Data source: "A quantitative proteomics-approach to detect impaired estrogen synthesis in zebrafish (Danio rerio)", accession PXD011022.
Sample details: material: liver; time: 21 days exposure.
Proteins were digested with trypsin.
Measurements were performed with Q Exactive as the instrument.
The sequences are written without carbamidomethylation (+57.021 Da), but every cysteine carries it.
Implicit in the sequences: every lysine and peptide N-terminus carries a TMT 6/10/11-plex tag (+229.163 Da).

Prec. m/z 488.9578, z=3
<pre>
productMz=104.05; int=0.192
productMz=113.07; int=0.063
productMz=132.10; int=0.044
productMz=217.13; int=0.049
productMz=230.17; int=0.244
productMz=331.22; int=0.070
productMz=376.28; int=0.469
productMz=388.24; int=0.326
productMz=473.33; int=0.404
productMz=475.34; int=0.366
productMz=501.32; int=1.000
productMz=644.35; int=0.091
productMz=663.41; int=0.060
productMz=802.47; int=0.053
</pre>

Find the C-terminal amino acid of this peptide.
Lysine, i.e. K.

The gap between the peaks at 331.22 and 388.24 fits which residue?
That is a gap of 57.02, so it matches glycine (G) (residue mass 57.02).

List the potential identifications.
TGLPFGGMVK, probability 0.99

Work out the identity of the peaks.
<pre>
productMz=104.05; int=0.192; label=M immonium
productMz=113.07; int=0.063; label=unknown
productMz=132.10; int=0.044; label=unknown
productMz=217.13; int=0.049; label=unknown
productMz=230.17; int=0.244; label=whole tag
productMz=331.22; int=0.070; label=b1
productMz=376.28; int=0.469; label=y1
productMz=388.24; int=0.326; label=b2
productMz=473.33; int=0.404; label=a3
productMz=475.34; int=0.366; label=y2
productMz=501.32; int=1.000; label=b3
productMz=644.35; int=0.091; label=unknown
productMz=663.41; int=0.060; label=y4
productMz=802.47; int=0.053; label=b6
</pre>

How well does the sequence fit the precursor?
The mass error is -4.1 ppm, as the calculated m/z is 488.9598.

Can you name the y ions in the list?
y1, y2 and y4.

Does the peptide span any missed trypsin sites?
None.

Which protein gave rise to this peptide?
Anion exchange protein (slc4a1a, Q7ZZJ7), residues 359 to 368.